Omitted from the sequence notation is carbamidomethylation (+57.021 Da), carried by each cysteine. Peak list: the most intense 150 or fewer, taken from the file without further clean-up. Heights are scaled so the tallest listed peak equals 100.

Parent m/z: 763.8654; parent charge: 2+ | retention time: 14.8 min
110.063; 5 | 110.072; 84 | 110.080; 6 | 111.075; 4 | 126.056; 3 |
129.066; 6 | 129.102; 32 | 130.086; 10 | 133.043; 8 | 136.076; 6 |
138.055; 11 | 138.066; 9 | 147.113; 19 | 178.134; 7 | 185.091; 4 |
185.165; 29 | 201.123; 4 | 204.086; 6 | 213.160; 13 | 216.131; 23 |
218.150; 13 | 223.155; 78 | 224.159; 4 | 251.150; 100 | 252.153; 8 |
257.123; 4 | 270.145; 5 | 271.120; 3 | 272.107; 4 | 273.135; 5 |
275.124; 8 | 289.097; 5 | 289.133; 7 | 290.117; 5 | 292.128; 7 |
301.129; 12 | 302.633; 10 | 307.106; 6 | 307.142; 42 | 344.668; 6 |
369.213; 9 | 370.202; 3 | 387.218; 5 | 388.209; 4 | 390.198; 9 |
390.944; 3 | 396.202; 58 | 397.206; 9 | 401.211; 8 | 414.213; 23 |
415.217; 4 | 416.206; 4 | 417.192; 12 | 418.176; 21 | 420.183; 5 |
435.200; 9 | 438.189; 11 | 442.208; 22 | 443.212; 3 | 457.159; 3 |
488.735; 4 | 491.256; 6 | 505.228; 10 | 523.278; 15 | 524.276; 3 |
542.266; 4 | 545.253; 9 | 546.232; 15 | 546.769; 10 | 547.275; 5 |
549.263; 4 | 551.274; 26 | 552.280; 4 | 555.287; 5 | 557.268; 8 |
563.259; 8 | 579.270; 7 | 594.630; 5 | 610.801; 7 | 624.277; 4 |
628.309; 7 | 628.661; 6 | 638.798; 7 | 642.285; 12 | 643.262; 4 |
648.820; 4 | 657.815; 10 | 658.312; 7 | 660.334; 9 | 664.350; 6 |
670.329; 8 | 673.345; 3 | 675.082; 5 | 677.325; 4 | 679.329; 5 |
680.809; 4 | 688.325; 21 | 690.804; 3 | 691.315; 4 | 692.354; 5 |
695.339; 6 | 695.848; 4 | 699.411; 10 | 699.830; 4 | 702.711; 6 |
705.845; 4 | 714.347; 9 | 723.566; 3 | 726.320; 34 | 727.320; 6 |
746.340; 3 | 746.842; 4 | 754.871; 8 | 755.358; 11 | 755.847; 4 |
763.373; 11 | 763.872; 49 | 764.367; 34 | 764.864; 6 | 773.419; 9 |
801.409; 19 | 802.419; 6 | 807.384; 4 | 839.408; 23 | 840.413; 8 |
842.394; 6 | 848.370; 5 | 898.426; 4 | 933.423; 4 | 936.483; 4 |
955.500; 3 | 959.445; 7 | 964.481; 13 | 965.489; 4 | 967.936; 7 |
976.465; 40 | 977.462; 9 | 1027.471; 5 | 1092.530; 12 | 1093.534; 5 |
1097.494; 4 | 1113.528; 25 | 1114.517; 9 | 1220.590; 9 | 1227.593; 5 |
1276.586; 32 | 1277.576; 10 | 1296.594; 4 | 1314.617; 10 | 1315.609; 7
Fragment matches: immonium H at 110.072, immonium H isotope at 111.075, y1-H2O+ at 129.102, y1-NH3+ at 130.086, immonium C(cam) at 133.043, immonium Y at 136.076, y1+ at 147.113, a2+ at 223.155, a2+ isotope at 224.159, b2+ at 251.150, b2+ isotope at 252.153, int. QQ at 257.123, int. YH-CO at 273.135, int. HH at 275.124, int. QC at 289.097, y2-H2O+ at 289.133, y2-NH3+ at 290.117, int. YQ at 292.128, int. YH at 301.129, y2+ at 307.142, b5++ at 344.668, int. HHL at 388.209, b3-H2O+ at 396.202, b3-H2O+ isotope at 397.206, b6++ at 401.211, b3+ at 414.213, b3+ isotope at 415.217, y3-H2O+ at 417.192, y3-NH3+ at 418.176, y3+ at 435.200, int. YHH at 438.189, y7++ at 488.735, a4+ at 523.278, a4+ isotope at 524.276, y4-H2O+ at 545.253, y4-NH3+ at 546.232, b8++ at 546.769, b8++ isotope at 547.275, b4+ at 551.274, b4+ isotope at 552.280, y8++ at 557.268, y4+ at 563.259, b9++ at 610.801, y9++ at 638.798, a5+ at 660.334, b5-H2O+ at 670.329, b5+ at 688.325, y10++ at 695.339, y5+ at 726.320, y5+ isotope at 727.320, precursor-H2O++ at 754.871, precursor-NH3++ at 755.358, precursor++ at 763.872, precursor++ isotope at 764.367, precursor++ 2nd isotope at 764.864, a6+ at 773.419, b6+ at 801.409, b6+ isotope at 802.419, y6+ at 839.408, y6+ isotope at 840.413, a7+ at 936.483, y7-NH3+ at 959.445, b7+ at 964.481, b7+ isotope at 965.489, y7+ at 976.465, y7+ isotope at 977.462, b8+ at 1092.530, b8+ isotope at 1093.534, y8+ at 1113.528, b9+ at 1220.590, y9+ at 1276.586
Peptide call: HLYHHLYQQCK
Confidence in the match: high, 90%
Mods: only the fixed ones
Calculated mass: 1525.7249 Da
Backbone bonds with an ion: 10 of 10
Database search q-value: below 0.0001
Measured neutral mass: 1525.716 Da

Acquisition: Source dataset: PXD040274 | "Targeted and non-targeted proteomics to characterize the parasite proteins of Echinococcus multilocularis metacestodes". The sample material stems from Echinococcus multilocularis. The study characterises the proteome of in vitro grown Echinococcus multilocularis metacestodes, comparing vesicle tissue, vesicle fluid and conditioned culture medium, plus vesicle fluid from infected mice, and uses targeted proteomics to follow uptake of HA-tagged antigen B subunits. Conditions of this sample: material: metacestode vesicle tissue; method: nanoLC C18, Q Exactive, data-dependent label-free. The proteins were cleaved with trypsin. Fragmentation method: HCD.